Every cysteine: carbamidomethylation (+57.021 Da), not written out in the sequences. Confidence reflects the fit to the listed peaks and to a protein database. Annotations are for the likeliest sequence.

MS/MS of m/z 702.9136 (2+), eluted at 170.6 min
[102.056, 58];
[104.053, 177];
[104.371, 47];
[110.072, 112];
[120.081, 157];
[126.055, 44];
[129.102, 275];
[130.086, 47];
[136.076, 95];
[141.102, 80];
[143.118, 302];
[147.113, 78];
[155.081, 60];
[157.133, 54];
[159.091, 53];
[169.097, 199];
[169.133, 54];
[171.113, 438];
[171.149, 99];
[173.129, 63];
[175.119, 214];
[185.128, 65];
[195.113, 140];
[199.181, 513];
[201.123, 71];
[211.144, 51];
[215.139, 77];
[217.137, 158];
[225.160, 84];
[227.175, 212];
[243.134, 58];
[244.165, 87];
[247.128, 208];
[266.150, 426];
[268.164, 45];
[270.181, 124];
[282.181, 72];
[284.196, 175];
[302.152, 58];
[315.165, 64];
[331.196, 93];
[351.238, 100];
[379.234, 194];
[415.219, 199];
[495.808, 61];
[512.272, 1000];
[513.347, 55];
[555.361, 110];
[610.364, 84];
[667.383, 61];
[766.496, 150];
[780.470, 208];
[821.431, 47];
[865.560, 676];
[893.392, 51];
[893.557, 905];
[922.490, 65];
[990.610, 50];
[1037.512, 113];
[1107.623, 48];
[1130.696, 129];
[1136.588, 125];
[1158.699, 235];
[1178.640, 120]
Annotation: 247.128 is y2+ +LD, 415.219 is y4+ +PA, 512.272 is y5+ +P, 1107.623 is y11+, 227.175 is b2+ +LL, 555.361 is b5+ +ATR, 780.470 is b8+ +PAG, 893.557 is b9+ +L, 990.610 is b10+ +P, 495.808 is b10++, 1158.699 is b12+ +PA, 199.181 is a2+, 865.560 is a9+, 266.150 is int PPA, 268.164 is int GLP, 282.181 is int PAL, 379.234 is int LPPA
Plausible peptides:
1. LLATRPAGLPPALD [almost certain]
Error: -0.7 ppm | Matched intensity: 50% | Cleavages seen: 7 of 13 | Order not shown by the fragments: T4-R5, P6-G8, P11-A12, L13-D14

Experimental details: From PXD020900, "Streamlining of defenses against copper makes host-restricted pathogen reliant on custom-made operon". Sample: Bordetella bronchiseptica. Sample details: material: cells; medium: Stainer-Scholte medium. Cleavage enzyme: trypsin. Instrument = Q Exactive.